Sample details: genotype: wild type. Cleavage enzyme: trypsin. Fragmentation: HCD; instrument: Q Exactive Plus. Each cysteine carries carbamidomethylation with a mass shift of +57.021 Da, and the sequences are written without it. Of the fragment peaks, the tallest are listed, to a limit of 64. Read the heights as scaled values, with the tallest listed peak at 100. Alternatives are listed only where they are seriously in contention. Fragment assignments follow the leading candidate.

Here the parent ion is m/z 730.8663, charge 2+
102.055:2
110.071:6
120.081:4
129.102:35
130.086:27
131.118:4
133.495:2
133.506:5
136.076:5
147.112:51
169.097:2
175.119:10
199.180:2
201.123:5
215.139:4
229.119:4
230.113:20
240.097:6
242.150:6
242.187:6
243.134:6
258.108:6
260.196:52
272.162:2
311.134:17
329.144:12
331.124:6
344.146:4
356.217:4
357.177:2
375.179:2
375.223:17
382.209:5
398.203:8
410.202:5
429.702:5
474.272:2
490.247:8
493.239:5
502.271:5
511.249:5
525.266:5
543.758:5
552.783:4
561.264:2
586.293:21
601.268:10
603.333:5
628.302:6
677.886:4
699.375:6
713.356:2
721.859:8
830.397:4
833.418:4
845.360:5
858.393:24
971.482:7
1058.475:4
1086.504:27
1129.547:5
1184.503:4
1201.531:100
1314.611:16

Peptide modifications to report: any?
No.

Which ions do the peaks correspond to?
147.112 [y1] | 260.196 [y2] | 375.223 [y3] | 490.247 [y4] | 603.333 [y5] | 833.418 [y7] | 552.783 [y9++] | 242.150 [b2] | 357.177 [b3] | 628.302 [b5] | 858.393 [b7] | 429.702 [b7++] | 971.482 [b8] | 1086.504 [b9] | 543.758 [b9++] | 1201.531 [b10] | 601.268 [b10++] | 1314.611 [b11] | 129.102 [y1-H2O] | 130.086 [y1-NH3] | 242.187 [y2-H2O] | 1184.503 [b10-NH3] | 830.397 [a7] | 721.859 [precursor-H2O++] | 201.123 [ID-CO internal] | 215.139 [EI-CO internal] | 229.119 [ID internal] | 243.134 [EI internal] | 344.146 [IDD internal] | 102.055 [imm E]

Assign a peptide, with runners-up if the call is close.
LQDRDTEIDDLK (99%)